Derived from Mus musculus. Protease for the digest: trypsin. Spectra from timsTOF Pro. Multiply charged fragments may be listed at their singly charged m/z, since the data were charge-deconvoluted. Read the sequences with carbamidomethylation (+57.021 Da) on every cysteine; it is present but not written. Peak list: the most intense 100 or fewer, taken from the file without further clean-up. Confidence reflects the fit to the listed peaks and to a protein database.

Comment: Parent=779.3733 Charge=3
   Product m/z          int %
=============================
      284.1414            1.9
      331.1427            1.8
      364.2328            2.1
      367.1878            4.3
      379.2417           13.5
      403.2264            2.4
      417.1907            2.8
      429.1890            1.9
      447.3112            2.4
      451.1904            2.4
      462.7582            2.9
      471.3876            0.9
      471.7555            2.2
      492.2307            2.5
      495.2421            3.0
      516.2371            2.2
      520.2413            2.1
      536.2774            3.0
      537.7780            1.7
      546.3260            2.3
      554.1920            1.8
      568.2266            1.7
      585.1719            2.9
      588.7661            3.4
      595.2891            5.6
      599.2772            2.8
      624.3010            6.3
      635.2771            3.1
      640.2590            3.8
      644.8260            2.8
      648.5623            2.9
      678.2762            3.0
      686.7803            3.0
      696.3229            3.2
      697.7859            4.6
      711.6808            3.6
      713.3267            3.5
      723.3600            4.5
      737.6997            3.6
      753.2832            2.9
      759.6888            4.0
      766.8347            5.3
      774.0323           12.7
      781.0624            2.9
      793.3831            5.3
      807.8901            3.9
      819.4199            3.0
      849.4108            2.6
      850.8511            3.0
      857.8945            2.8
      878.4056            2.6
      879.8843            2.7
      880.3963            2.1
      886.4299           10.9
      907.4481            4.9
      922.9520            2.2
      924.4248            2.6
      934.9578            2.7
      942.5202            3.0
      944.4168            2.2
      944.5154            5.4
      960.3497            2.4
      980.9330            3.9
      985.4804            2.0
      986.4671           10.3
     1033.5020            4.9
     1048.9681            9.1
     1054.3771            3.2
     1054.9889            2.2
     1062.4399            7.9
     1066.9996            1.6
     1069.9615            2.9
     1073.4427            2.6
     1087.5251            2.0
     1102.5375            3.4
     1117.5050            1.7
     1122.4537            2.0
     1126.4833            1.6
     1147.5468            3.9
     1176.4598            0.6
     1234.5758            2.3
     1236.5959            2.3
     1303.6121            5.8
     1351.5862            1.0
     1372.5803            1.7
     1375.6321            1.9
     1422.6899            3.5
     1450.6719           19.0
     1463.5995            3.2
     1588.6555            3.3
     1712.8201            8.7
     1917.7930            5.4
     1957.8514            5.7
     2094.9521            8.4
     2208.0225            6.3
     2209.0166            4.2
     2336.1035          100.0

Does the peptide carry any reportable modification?
No modification to report.

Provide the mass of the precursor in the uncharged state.
(m/z − 1.00728) × 3 = 2335.098 Da.

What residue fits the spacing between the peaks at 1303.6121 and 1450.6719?
The gap amounts to 147.0598; the matching residue is phenylalanine (F) at residue mass 147.0684.

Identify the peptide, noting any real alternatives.
KLHLSPEHCSNFYVEQYGK
Confidence: 99%

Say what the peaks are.
y5 at 624.3010, y6 at 723.3600, y7 at 886.4299, y8 at 1033.5020, y9 at 1147.5468, y10 at 1234.5758, y16 at 1957.8514, y17 at 2094.9521, y18 at 2208.0225, b3 at 379.2417, b7 2+ at 403.2264, b8 at 942.5202, b8 2+ at 471.7555, b9 at 1102.5375, b10 2+ at 595.2891, b11 at 1303.6121, b12 at 1450.6719, b14 at 1712.8201, b16 2+ at 985.4804, b17 2+ at 1066.9996, b8-H2O 2+ at 462.7582, a12 at 1422.6899, prec at 2336.1035, LHL internal at 364.2328, SPEH internal at 451.1904, YVEQ internal at 520.2413, y18 isotope at 2209.0166

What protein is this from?
Nucleoside diphosphate kinase homolog 5 (Nme5, Q99MH5), residues 46 to 64.

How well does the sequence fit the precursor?
The m/z calculates to 779.3758, so the error is -3.2 ppm.